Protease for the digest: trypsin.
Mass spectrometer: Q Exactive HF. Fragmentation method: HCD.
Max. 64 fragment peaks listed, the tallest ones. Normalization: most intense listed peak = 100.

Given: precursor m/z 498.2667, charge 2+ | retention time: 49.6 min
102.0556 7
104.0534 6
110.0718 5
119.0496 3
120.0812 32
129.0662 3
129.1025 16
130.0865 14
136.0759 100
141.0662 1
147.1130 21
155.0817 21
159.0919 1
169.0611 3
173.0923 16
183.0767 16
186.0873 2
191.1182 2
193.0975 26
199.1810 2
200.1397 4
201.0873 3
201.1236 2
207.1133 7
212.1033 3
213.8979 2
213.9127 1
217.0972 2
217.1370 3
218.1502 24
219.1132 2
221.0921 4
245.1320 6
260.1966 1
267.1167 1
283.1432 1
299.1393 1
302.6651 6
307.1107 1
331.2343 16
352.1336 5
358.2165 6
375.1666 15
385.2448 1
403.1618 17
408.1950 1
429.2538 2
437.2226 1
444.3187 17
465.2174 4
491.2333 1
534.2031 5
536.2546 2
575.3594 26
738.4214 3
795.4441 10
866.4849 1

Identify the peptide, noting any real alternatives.
EAGYMLLAK
P(correct): 99%
Alternative assignments: none

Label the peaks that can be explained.
136.0759 imm Y; 193.0975 int. GY-CO; 575.3594 y5; 218.1502 y2; 147.1130 y1; 403.1618 b4-H2O; 444.3187 y4; 331.2343 y3; 173.0923 a2; 183.0767 b2-H2O; 129.1025 y1-H2O; 130.0865 y1-NH3; 795.4441 y7; 102.0556 a1; 245.1320 int. ML; 358.2165 int. MLL; 104.0534 imm M; 352.1336 int. GYM; 534.2031 b5-H2O; 221.0921 int. GY; 200.1397 y2-H2O; 465.2174 int. GYML; 217.1370 int. ML-CO; 129.0662 int. AG; 738.4214 y6; 201.0873 b2; 201.1236 y2-NH3; 429.2538 int. MLLA; 408.1950 int. YML; 866.4849 y8

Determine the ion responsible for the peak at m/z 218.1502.
Identity of m/z 218.1502: y2 - the last 2 residues (AK), charge 1+.

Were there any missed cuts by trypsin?
No site was missed.

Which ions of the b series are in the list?
b2.

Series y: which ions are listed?
y1, y2, y3, y4, y5, y6, y7 and y8.